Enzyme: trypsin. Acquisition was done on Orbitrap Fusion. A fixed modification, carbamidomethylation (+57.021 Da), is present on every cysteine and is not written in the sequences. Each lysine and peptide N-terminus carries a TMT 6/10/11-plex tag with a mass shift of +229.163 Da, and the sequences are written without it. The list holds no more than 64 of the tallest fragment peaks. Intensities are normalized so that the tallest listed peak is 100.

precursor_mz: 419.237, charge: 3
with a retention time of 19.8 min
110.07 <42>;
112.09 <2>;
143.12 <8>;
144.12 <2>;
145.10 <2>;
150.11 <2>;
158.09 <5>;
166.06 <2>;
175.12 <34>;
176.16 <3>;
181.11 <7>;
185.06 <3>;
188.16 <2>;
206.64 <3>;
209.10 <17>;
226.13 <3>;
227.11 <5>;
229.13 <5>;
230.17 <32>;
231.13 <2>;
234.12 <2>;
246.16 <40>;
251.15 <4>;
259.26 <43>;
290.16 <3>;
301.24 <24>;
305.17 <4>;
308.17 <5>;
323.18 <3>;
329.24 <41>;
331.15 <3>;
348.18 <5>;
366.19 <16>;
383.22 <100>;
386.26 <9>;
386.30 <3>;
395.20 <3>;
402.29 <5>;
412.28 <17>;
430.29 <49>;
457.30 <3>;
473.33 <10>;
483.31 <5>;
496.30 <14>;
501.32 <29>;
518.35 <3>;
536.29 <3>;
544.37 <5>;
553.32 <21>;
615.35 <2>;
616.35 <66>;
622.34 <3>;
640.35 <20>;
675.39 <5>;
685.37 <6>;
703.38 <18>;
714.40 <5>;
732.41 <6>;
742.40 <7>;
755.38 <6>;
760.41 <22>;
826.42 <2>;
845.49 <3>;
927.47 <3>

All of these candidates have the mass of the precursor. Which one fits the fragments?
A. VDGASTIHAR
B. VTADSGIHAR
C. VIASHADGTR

Answer: B, VTADSGIHAR.

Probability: 99%
Fragment ions: [(110.07, "immonium H"), (112.09, "immonium R-NH3"), (158.09, "y1-NH3+"), (175.12, "y1+"), (181.11, "int. HA-CO"), (209.10, "int. HA"), (229.13, "y2-NH3+"), (230.17, "whole tag"), (246.16, "y2+"), (251.15, "int. IH"), (301.24, "a1+"), (308.17, "int. GIH"), (329.24, "b1+"), (366.19, "y3-NH3+"), (383.22, "y3+"), (395.20, "int. SGIH"), (402.29, "a2+"), (412.28, "b2-H2O+"), (430.29, "b2+"), (473.33, "a3+"), (483.31, "b3-H2O+"), (496.30, "y4+"), (501.32, "b3+"), (536.29, "y5-NH3+"), (553.32, "y5+"), (616.35, "b4+"), (622.34, "y6-H2O+"), (640.35, "y6+"), (675.39, "a5+"), (685.37, "b5-H2O+"), (703.38, "b5+"), (732.41, "a6+"), (742.40, "b6-H2O+"), (755.38, "y7+"), (760.41, "b6+"), (826.42, "y8+"), (927.47, "y9+")]